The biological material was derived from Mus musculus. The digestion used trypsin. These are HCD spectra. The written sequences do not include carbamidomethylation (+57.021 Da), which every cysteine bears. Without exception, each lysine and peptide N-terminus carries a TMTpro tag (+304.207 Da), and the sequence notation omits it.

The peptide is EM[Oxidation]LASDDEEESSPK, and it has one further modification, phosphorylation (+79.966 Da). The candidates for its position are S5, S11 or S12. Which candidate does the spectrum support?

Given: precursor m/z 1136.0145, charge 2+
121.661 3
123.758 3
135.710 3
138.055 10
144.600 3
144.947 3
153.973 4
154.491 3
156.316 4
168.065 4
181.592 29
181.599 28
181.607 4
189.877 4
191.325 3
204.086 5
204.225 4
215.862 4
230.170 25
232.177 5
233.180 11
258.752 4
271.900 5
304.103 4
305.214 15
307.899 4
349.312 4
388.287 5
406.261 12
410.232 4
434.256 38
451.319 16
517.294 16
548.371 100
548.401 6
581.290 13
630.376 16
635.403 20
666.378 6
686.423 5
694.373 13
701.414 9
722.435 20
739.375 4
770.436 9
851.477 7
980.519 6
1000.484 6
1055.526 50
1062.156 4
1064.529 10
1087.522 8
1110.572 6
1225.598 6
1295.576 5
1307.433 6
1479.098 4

Site = S5; peptide = EM[Oxidation]LAS[Phospho]DDEEESSPK. The fragment evidence, y4 at 722.435, y5 at 851.477 and y6 at 980.519, agrees with S5 but not with S11. S5 fits y3 at 635.403, y4 at 722.435 and y5 at 851.477; the alternative, S12, fails to.

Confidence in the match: confident
Marked peaks: y1 = 451.32 | y2 = 548.37 | y3 = 635.40 | y4 = 722.44 | y5 = 851.48 | y6 = 980.52 | b1 = 434.26 | b2 = 581.29 | b3 = 694.37 | b2-CH4SO = 517.29 | b3-CH4SO = 630.38 | b4-CH4SO = 701.41 | a1 = 406.26 | a3 = 666.38 | whole tag = 305.21